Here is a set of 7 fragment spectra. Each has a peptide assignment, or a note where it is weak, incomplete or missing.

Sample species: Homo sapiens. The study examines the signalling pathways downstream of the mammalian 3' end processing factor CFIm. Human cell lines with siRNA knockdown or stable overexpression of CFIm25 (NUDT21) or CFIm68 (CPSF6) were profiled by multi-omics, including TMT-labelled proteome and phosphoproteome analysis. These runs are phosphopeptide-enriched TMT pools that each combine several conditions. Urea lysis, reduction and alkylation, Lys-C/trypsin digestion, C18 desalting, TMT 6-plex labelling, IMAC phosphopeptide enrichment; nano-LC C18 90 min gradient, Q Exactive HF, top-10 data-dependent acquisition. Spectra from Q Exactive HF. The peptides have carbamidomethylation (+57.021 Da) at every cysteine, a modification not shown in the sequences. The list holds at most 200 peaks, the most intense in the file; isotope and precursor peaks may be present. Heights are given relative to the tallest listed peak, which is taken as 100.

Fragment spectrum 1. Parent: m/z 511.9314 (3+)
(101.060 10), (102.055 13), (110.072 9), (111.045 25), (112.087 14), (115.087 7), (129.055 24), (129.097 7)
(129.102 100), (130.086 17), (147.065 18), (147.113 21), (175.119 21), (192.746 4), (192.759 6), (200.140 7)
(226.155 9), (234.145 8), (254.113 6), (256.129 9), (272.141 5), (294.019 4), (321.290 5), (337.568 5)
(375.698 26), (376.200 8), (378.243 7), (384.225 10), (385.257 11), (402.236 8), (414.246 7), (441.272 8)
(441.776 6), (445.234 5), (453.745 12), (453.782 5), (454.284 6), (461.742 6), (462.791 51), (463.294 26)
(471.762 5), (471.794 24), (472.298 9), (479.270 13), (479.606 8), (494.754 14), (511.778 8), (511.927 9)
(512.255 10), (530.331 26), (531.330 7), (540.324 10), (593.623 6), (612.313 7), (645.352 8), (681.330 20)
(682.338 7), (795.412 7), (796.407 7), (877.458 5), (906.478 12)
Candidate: none found

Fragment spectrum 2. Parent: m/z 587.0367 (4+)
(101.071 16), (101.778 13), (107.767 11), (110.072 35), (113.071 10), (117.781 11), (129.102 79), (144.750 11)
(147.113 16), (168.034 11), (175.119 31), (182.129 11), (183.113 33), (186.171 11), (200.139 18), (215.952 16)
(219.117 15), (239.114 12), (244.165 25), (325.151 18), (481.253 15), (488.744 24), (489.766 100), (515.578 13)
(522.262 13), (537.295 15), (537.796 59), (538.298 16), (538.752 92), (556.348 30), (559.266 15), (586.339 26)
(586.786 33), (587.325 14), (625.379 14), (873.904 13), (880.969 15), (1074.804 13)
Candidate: unidentified

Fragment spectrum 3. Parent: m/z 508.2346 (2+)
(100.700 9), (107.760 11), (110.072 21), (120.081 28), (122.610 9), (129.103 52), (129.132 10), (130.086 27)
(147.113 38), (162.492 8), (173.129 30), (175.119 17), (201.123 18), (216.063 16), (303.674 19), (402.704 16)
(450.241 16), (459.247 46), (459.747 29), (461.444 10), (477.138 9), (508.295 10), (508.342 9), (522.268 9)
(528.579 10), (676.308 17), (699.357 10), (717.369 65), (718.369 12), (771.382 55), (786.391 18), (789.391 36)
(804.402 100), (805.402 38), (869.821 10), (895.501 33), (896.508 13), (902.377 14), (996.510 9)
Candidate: no reliable match

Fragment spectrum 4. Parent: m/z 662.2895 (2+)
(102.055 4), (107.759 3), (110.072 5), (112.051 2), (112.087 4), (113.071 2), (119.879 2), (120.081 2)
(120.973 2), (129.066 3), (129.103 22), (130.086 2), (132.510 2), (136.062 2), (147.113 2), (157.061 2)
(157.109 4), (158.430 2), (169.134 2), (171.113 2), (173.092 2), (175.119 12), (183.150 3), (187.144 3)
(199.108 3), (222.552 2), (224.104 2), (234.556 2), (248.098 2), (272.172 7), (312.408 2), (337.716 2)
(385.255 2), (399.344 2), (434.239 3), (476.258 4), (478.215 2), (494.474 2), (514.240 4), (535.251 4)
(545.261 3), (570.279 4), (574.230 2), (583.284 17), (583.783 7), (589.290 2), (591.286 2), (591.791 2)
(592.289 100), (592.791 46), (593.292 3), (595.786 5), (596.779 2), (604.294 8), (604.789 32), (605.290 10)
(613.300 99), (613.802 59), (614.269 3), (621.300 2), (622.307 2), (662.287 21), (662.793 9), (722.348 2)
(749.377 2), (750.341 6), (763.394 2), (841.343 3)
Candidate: no reliable match

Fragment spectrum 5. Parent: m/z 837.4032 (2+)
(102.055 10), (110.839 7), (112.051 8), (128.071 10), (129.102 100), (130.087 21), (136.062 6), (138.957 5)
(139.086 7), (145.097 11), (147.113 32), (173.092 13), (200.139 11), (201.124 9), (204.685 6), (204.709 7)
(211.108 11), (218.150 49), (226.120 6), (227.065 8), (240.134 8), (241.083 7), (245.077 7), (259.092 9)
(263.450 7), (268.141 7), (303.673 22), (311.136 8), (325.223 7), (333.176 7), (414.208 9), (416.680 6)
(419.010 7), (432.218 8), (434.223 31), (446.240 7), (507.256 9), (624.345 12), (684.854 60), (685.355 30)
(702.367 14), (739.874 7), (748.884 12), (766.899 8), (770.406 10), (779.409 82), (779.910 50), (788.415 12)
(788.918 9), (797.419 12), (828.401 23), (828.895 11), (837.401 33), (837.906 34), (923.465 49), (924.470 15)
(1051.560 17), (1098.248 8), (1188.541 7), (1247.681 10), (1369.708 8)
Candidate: unassigned

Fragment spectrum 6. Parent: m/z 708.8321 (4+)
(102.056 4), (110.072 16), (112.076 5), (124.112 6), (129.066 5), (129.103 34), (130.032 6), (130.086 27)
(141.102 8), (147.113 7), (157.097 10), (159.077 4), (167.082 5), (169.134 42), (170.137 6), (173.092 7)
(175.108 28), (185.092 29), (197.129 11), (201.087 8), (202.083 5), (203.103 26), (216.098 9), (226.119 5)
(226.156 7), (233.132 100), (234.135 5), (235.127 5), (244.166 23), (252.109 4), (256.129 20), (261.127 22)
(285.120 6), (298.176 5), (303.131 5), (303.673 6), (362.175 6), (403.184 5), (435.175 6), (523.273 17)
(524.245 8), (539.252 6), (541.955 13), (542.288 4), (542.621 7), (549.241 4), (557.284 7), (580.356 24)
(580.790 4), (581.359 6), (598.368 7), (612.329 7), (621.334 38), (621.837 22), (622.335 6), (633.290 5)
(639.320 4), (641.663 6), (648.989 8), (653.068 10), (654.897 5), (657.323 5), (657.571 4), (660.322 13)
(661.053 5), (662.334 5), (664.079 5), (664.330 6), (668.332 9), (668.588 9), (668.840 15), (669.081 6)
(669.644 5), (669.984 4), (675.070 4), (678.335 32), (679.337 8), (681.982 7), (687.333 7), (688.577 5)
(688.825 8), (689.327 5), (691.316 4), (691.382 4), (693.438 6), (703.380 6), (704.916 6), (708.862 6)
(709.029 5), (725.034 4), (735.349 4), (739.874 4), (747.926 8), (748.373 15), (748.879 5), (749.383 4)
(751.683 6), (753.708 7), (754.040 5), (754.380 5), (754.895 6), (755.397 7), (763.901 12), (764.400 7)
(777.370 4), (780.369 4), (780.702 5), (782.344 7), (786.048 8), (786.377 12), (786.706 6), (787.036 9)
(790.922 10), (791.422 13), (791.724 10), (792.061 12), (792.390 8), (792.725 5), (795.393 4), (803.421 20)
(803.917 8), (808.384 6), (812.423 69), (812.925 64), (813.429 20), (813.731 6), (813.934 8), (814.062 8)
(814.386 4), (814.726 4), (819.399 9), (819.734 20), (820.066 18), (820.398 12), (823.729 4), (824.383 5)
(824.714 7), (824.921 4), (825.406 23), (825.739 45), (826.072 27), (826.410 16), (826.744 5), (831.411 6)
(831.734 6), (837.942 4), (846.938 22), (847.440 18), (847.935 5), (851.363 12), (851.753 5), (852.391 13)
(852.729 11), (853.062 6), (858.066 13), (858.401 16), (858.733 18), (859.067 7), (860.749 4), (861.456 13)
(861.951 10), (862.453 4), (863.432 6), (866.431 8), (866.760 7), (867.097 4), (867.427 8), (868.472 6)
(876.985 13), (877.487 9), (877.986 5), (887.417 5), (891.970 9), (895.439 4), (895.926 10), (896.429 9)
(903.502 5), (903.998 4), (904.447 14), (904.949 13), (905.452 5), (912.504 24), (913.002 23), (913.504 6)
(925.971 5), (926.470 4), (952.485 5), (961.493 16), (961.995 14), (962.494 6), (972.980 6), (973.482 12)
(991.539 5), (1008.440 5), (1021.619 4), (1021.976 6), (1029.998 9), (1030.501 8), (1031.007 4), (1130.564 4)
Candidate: M[+15.9949]ITNSLNHDS[+79.9663]PPSTPPRRPDTSTSK
Posterior probability: 75%
Lower-ranked matches: M[+15.9949]ITNSLNHDSPPST[+79.9663]PPRRPDTSTSK (15%); M[+15.9949]ITNSLNHDSPPS[+79.9663]TPPRRPDTSTSK (5%)
The doubt is over which residue is modified.
What each peak is, taking the likeliest candidate: 147.11: y1 | 523.27: y5 | 735.35: y7 | 621.33: y11^2 | 763.90: y14^2 | 812.42: y15^2 | 541.96: y15^3 | 895.93: y16^2 | 1021.98: y18^2 | 824.38: y22^3 | 858.07: y23^3 | 261.13: b2 | 362.18: b3 | 129.10: y1-H2O | 130.09: y1-NH3 | 203.10: y4-NH3^2 | 612.33: y11-H2O^2 | 754.90: y14-H2O^2 | 803.42: y15-H2O^2 | 846.94: y16-H3PO4^2 | 887.42: y16-NH3^2 | 904.45: y17-H3PO4^2 | 972.98: y18-H3PO4^2 | 1030.00: y19-H3PO4^2 | 197.13: b2-CH4SO | 298.18: b3-CH4SO | 863.43: b8-CH4SO | 233.13: a2 | 285.12: int(TNS-H2O) | 303.13: int(TNS) | 622.34: int(PRRPD) | 110.07: Imm-H | 234.14: a2 iso1 | 542.29: y15^3 iso1 | 542.62: y15^3 iso2 | 621.84: y11^2 iso1 | 755.40: y14-H2O^2 iso1 | 764.40: y14^2 iso1 | 803.92: y15-H2O^2 iso1 | 812.93: y15^2 iso1 | 813.43: y15^2 iso2 | 813.93: y15^2 iso3 | 824.71: y22^3 iso1 | 847.44: y16-H3PO4^2 iso1 | 847.94: y16-H3PO4^2 iso2 | 858.40: y23^3 iso1 | 858.73: y23^3 iso2 | 859.07: y23^3 iso3 | 896.43: y16^2 iso1 | 904.95: y17-H3PO4^2 iso1 | 905.45: y17-H3PO4^2 iso2 | 973.48: y18-H3PO4^2 iso1 | 1030.50: y19-H3PO4^2 iso1 | 1031.01: y19-H3PO4^2 iso2

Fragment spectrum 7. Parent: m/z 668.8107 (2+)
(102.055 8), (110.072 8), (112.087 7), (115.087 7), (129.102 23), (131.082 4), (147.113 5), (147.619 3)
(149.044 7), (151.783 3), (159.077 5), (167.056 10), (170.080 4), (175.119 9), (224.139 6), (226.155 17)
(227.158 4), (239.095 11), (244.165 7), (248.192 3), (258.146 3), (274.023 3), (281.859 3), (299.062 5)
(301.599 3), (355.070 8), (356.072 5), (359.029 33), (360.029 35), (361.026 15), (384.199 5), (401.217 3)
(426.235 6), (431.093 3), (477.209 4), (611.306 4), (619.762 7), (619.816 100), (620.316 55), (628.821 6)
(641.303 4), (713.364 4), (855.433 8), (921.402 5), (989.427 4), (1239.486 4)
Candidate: unknown